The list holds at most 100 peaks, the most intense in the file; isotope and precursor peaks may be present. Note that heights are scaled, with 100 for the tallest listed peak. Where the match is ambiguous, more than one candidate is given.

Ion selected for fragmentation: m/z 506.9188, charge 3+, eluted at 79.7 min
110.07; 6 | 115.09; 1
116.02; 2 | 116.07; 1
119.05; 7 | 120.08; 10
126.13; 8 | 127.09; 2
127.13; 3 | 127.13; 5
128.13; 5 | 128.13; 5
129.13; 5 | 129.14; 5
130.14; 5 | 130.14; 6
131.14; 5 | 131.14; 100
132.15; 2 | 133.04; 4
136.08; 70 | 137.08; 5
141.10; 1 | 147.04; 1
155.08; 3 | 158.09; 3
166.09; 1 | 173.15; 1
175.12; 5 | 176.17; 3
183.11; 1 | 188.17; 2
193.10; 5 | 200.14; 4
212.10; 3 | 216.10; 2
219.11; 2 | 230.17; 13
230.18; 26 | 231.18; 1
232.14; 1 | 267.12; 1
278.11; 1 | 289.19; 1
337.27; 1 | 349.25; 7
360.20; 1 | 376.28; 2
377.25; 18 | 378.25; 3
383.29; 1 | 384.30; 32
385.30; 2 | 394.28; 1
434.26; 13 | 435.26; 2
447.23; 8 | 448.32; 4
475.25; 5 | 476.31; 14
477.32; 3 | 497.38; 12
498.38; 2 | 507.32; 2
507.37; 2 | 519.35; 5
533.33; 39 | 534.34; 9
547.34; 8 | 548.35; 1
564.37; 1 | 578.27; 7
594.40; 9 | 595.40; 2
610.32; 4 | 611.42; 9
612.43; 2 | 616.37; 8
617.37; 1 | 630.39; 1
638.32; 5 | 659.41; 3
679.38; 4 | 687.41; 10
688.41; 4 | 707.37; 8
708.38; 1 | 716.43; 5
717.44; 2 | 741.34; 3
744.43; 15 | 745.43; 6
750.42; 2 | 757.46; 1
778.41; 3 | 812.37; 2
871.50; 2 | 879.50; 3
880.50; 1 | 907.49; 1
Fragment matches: 175.12 y1 +R, 232.14 y2 +G, 360.20 y3 +Q, 447.23 y4 +S, 578.27 y5 +M, 741.34 y6 +Y, 812.37 y7 +A, 434.26 b2 +[+229.1629]-FG, 547.34 b3 +L, 707.37 b4 +C[+57.0215], 778.41 b5 +A, 158.09 y1-17, 519.35 a3, 679.38 a4, 750.42 a5, 120.08 imm. F, 133.04 imm. C(cam), 136.08 imm. Y, 230.17 intact tag, 126.13 reporter, 127.13 reporter, 127.13 reporter, 128.13 reporter, 128.13 reporter, 129.13 reporter, 129.14 reporter, 130.14 reporter, 130.14 reporter, 131.14 reporter, 131.14 reporter, 132.15 reporter iso1, 137.08 imm. Y iso1, 435.26 b2 iso1, 548.35 b3 iso1, 708.38 b4 iso1
Peptide matches:
#1 [+229.1629]-FGLC[+57.0215]AYMSQGR, 99%
PTMs: a TMT 6/10/11-plex tag on the N-terminus and carbamidomethylation on C4 | Calculated monoisotopic mass: 1517.7322 Da | Mass error: +1.6 ppm | Matched intensity: 50% | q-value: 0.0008 | From protein: Valine--tRNA ligase (VARS1, P26640) | Protein positions: 924-934 | Measured neutral mass: 1517.735 Da

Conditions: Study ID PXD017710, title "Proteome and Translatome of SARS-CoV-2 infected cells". The material is from Homo sapiens. Conditions of this sample: run type: fraction series; material: cells; fraction: 7. Digestion: trypsin. The fragmentation method was HCD, and the measurements were made on Q Exactive HF.